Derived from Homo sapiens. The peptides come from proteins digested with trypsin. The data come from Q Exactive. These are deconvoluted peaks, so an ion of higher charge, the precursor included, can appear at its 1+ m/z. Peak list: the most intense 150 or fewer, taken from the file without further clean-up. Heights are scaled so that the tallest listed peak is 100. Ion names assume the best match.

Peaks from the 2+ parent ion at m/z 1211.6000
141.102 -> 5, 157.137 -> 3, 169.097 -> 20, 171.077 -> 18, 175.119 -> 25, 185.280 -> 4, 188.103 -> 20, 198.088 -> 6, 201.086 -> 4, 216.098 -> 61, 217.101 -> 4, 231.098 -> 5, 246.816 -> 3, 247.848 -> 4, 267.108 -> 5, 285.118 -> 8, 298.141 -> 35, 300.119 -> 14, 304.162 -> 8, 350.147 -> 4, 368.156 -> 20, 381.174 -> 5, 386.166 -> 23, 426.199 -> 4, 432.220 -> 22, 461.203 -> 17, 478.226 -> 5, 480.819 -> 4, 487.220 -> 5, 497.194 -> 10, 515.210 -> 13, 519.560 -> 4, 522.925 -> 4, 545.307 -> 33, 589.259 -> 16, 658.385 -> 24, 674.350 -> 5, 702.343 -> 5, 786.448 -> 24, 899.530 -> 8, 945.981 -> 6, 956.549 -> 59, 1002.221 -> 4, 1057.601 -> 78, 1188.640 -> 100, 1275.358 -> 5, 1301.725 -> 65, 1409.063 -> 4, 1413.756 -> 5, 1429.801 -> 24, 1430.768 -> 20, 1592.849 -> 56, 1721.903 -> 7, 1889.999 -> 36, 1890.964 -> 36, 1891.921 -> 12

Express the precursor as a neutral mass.
2421.185 Da. Working: subtract the proton mass 1.00728 from the m/z, then multiply by 2.

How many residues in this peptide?
The peptide is 21 residues long.

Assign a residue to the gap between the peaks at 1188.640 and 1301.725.
A difference of 113.085 is observed; it matches leucine or isoleucine (L/I), residue mass 113.084.

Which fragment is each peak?
141.10  internal-PA-CO
169.10  internal-PA
175.12  y1
188.10  a2
198.09  b2-H2O
201.09  internal-AE
216.10  b2
217.10  b2 13C
231.10  internal-TE
285.12  b3-H2O
298.14  internal-EPA
304.16  y2
386.17  b4-H2O
432.22  y3
461.20  internal-PAEY
515.21  b5-H2O
545.31  y4
589.26  internal-PAEYQ
658.39  y5
702.34  internal-PAEYQL
786.45  y6
899.53  y7
956.55  y8
1057.60  y9
1188.64  y10
1301.73  y11
1429.80  y12
1592.85  y13
1721.90  y14
1890.00  y16

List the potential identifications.
NTSTEPAEYQLMTGLQILQER
Estimated confidence: 0.99

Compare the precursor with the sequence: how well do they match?
The calculated m/z comes out at 1211.5996, for an error of +0.4 ppm.

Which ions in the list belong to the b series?
b2.